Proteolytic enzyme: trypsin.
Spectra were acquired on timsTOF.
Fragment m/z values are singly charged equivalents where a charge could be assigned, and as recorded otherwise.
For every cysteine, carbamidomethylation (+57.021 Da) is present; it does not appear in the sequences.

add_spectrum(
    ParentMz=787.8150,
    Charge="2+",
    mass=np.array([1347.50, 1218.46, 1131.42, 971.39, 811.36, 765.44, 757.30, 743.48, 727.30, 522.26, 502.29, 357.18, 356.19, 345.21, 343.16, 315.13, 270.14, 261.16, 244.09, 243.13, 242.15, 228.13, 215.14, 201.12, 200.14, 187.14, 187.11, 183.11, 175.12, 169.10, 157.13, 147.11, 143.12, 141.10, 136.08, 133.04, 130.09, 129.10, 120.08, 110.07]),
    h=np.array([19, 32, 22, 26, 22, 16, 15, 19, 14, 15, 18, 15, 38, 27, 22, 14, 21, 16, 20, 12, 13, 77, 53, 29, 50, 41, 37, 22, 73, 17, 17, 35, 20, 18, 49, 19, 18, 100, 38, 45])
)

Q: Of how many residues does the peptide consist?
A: The peptide has 13 residues.

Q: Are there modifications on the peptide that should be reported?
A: Nope.

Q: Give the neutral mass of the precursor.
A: Applying (m/z − 1.00728) × 2 yields 1573.615 Da.

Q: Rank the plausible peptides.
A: LNESCCSSDAFER (very high)

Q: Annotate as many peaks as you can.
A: 120.08 (imm(F)), 133.04 (imm(C(cam))), 175.12 (y1), 200.14 (a2), 228.13 (b2), 357.18 (b3), 522.26 (y4), 811.36 (y7), 971.39 (y8), 1131.42 (y9), 1218.46 (y10), 1347.50 (y11)

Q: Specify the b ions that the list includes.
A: b2 and b3.